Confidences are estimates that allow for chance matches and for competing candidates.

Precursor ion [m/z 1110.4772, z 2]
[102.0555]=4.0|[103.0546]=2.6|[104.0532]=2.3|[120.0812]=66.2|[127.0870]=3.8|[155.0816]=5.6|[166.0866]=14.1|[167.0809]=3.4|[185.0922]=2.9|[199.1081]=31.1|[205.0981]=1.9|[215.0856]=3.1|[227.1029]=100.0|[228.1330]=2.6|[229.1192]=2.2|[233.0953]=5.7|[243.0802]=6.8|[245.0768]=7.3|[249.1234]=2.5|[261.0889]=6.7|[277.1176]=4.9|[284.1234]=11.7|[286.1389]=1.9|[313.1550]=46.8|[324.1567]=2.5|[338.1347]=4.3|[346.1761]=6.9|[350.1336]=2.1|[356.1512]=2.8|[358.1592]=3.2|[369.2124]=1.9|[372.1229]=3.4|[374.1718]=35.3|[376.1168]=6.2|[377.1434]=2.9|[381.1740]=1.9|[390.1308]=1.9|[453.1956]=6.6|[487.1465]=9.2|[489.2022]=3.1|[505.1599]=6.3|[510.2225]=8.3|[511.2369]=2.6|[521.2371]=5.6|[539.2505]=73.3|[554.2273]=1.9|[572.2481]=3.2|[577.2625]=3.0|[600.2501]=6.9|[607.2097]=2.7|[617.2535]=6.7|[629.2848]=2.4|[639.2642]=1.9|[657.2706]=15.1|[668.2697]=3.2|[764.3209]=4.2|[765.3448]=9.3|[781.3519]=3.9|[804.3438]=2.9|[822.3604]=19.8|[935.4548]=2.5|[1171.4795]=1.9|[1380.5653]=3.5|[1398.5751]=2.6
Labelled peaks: 166.0866 = y_1 +F; 313.1550 = y_2 +F; 539.2505 = y_4 +PE; 765.3448 = y_6 +PE; 822.3604 = y_7 +G; 935.4548 = y_8 +L; 261.0889 = b_2 +EM; 390.1308 = b_3 +E; 505.1599 = b_4 +D; 1171.4795 = b_10; 1398.5751 = b_12 +NL; 521.2371 = y_4-H2O; 804.3438 = y_7-H2O; 243.0802 = b_2-H2O; 372.1229 = b_3-H2O; 487.1465 = b_4-H2O; 1380.5653 = b_12-H2O; 102.0555 = a_1; 233.0953 = a_2; 127.0870 = int(GP-CO); 155.0816 = int(GP); 199.1081 = int(PE-CO); 205.0981 = int(GF); 227.1029 = int(PE); 228.1330 = int(NL); 229.1192 = int(DL); 245.0768 = int(ED); 249.1234 = int(EF-CO); 277.1176 = int(EF); 284.1234 = int(GPE); 286.1389 = int(DLG); 324.1567 = int(PEP); 350.1336 = int(FSD); 358.1592 = int(EDL); 374.1718 = int(PEF); 376.1168 = int(MED); 377.1434 = int(DFN); 381.1740 = int(GPEP); 453.1956 = int(PEPE); 489.2022 = int(MEDL); 104.0532 = immonium M; 120.0812 = immonium F
Peptide call: EMEDLGFSDFNLGPEPEFF (high)
PTMs: none
Chemical formula: C102H138N20O34S
Precursor mass error: -0.3 ppm
Intensity explained: 85%
Backbone bonds with an ion: 10 of 18
Protein: Glutamine synthetase (glnA, P12425)
Protein positions: 118-136

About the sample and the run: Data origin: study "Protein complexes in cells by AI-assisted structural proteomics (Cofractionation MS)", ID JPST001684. The sample was sourced from Bacillus subtilis subsp. subtilis str. 168. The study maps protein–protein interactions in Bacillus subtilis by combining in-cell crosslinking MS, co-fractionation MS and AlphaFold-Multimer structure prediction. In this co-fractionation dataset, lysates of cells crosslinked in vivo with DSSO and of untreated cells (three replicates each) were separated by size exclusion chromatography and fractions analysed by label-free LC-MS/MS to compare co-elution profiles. The sample: strain: 168. Proteins were digested with trypsin. The data come from Q Exactive.